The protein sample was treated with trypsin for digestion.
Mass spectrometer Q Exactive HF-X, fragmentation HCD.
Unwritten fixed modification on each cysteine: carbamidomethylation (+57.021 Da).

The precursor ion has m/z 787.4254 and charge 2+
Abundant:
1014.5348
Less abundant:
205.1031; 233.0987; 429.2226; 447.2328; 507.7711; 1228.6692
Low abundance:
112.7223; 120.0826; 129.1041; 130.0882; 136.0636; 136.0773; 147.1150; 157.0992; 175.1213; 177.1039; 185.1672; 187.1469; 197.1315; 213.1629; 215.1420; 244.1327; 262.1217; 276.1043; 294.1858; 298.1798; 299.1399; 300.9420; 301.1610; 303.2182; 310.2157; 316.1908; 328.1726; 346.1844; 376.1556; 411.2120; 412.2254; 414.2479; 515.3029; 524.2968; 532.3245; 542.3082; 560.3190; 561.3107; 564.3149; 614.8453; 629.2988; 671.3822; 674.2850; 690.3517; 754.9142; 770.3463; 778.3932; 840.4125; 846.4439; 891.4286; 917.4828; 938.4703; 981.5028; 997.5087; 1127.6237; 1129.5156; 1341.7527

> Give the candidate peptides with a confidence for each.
{"TMITLPAGVEEEKR": 0.99}

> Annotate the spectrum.
ion	m/z
y9	1014.5348
b4-H2O	429.2226
b2	233.0987
b4	447.2328
y9++	507.7711
y11	1228.6692
a2	205.1031
b5-H2O	542.3082
b3	346.1844
y10	1127.6237
internal IT	215.1420
internal GV-CO	129.1041
y10++	564.3149
y7	846.4439
internal GV	157.0992
b3-H2O	328.1726
y12	1341.7527
y12++	671.3822
b5	560.3190
y1	175.1213
y8	917.4828
y2	303.2182
internal IT-CO	187.1469
a5	532.3245
internal IT-H2O	197.1315
y3-H2O	414.2479
y5	690.3517
y4	561.3107
y11++	614.8453
y9-NH3	997.5087

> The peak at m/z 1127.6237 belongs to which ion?
m/z 1127.6237: y10, the last 10 residues (LPAGVEEEKR), charge 1+.

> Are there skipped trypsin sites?
No cut occurred after K13, so the count is 1.